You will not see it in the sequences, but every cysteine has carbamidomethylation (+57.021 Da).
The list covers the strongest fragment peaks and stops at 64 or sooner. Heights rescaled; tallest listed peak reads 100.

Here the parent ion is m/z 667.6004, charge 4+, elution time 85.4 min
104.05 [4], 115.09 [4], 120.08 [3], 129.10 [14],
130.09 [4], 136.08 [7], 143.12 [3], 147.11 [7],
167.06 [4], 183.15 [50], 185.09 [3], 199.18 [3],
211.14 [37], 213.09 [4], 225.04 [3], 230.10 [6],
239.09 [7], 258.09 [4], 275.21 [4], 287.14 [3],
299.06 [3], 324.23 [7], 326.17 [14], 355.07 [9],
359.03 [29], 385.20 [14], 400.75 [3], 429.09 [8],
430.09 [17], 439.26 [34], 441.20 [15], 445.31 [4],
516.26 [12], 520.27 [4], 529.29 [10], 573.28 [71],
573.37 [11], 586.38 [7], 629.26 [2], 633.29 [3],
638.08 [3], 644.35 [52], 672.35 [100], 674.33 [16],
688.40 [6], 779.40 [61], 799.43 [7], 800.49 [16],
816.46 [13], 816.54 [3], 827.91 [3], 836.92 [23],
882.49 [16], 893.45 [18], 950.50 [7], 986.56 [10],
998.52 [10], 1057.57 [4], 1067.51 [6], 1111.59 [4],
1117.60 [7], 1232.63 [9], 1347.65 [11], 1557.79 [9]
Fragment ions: Imm-M at 104.05 | Imm-F at 120.08 | y_1-H2O at 129.10 | y_1-NH3 at 130.09 | y_1 at 147.11 | internal PL-CO at 183.15 | internal PD-CO at 185.09 | internal PL at 211.14 | internal PD at 213.09 | y_2 at 275.21 | b_5 2+ at 287.14 | internal PLL at 324.23 | internal LDP at 326.17 | b_7 2+ at 385.20 | internal PLLD at 439.26 | internal DPID at 441.20 | y_4 at 445.31 | b_4 at 516.26 | b_5 at 573.28 | y_5 at 573.37 | internal PIDDMG at 629.26 | a_6 at 644.35 | b_6 at 672.35 | y_12 2+ at 674.33 | y_6 at 688.40 | y_14 2+ at 779.40 | y_7-NH3 at 799.43 | y_7 at 816.46 | y_15-H2O 2+ at 827.91 | y_15 2+ at 836.92 | b_8 at 882.49 | y_16 2+ at 893.45 | y_9 at 986.56 | y_18 2+ at 998.52 | y_10 at 1117.60 | y_11 at 1232.63 | y_12 at 1347.65 | y_14 at 1557.79
Match: RFPDGVPLLDPIDDMGIQDQGLKK
How sure: firm, 99%
PTMs: none | Explained intensity: 80% | Backbone bonds with an ion: 17 of 23

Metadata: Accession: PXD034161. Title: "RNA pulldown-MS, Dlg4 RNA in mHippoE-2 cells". Species: Mus musculus. The study seeks RNA-binding proteins that prefer m6A-modified RNA, using a biotinylated RNA bait from a known m6A site in the Dlg4 (PSD-95) mRNA 3'-UTR. Lysates of a mouse hippocampal cell line were pulled down with m6A-RNA, unmodified A-RNA or no RNA, and the eluates were compared by proteomics. Recorded for this sample: strain: mHippoE-2; material: hippocampal cell line lysate; extract: RNA pulldown, streptavidin-agarose, biotin elution. Digestion: trypsin. The mass spectrometer used for acquisition was Q Exactive HF.